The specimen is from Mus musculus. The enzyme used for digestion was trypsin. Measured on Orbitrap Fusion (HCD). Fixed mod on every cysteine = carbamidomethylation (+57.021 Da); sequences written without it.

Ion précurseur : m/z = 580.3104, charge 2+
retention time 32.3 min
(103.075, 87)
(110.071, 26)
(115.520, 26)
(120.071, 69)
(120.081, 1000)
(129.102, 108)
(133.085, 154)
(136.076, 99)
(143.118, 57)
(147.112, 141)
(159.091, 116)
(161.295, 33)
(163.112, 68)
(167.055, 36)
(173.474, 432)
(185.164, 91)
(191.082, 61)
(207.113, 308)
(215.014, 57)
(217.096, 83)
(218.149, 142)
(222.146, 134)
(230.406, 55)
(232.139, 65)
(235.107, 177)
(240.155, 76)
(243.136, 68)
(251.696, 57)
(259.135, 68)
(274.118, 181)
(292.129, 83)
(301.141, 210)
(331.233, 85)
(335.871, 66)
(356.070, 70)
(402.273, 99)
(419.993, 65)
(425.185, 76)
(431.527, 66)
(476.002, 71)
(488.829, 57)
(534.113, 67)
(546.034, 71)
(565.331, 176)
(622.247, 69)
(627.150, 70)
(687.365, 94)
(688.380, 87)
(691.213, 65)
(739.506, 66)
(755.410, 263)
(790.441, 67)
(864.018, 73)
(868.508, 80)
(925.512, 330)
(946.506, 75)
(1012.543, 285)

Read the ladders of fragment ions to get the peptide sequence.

The precursor appears at m/z 580.3104 with charge 2+; its neutral mass is 1158.606 Da.

y ions read from the C-terminal end; the starting point is water plus a proton (19.018):
y1 147.112: +128.094 = K
y2 218.149: +71.037 = A
y3 331.233: +113.084 = L/I
y4 402.273: +71.040 = A
y5 565.331: +163.058 = Y
y6 755.410: +190.079 = W(+3.99)
y8 925.512: +170.102 = tentatively A + V, or G + L/I, order unknown
y9 1012.543: +87.031 = S
Step from the last y ion to MH+: 147.07 = F

b series read N-terminus first; origin at a proton (1.007):
b2 235.107: +234.100 = tentatively A + Y, or F + S, or H + P, order unknown
b3 292.129: +57.022 = G

Given the precursor mass, the b ion at 292.129 and the y ion at 755.410 break bonds that are 113.08 apart: L/I

The matched peptide reads FSGLW[Trp->Kynurenin]YAIAK and has a calculated mass of 1158.607 Da. Note that the steps do not separate L from I.

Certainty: fairly high, 90%
Peak assignments: 120.08 = F immonium, 129.10 = y1-H2O, 136.08 = Y immonium, 147.11 = y1, 159.09 = W immonium, 207.11 = a2, 217.10 = b2-H2O, 218.15 = y2, 235.11 = b2, 274.12 = b3-H2O, 292.13 = b3, 331.23 = y3, 402.27 = y4, 565.33 = y5, 755.41 = y6, 925.51 = y8, 1012.54 = y9